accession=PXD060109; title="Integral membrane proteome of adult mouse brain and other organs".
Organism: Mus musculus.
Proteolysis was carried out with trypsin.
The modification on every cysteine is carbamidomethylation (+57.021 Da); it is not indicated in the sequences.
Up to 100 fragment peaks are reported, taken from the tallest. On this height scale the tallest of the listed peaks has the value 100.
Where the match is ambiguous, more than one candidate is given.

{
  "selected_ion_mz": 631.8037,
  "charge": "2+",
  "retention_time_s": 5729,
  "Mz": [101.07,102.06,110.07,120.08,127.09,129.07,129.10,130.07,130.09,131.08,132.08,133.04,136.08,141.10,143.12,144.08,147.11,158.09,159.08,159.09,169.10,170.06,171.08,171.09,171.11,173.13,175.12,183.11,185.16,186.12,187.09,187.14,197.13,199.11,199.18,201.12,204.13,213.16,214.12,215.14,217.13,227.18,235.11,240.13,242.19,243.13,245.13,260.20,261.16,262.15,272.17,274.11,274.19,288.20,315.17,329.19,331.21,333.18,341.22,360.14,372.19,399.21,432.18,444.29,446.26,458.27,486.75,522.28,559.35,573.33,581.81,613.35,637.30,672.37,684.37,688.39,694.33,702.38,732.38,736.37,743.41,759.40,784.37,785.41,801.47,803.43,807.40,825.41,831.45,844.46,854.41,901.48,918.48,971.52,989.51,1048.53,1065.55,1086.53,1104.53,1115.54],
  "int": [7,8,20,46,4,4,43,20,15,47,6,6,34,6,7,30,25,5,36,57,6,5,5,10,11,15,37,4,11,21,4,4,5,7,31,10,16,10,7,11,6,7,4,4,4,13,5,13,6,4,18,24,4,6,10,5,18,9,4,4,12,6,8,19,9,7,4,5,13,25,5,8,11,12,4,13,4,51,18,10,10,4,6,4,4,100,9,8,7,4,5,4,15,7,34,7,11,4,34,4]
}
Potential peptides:
* SADWTEELGVR | 0.99
PTMs: none | Precursor error: -0.8 ppm | Share of listed intensity explained: 39% | Protein match: Formin-2 (Fmn2, Q9JL04) | Species: Mus musculus | Measured neutral mass: 1261.593 Da | Stretches of unproven order: S1-A2
Peak annotations: 803.43 is y7 | 159.09 is imm. W | 702.38 is y6 | 131.08 is a2 | 175.12 is y1 | 159.08 is b2 | 989.51 is y8 | 1104.53 is y9 | 573.33 is y5 | 274.11 is b3 | 444.29 is y4 | 331.21 is y3 | 102.06 is imm. E | 158.09 is y1-NH3 | 360.14 is int TEE | 785.41 is y7-H2O | 486.75 is y8-NH3++ | 274.19 is y2 | 684.37 is y6-H2O | 1086.53 is y9-H2O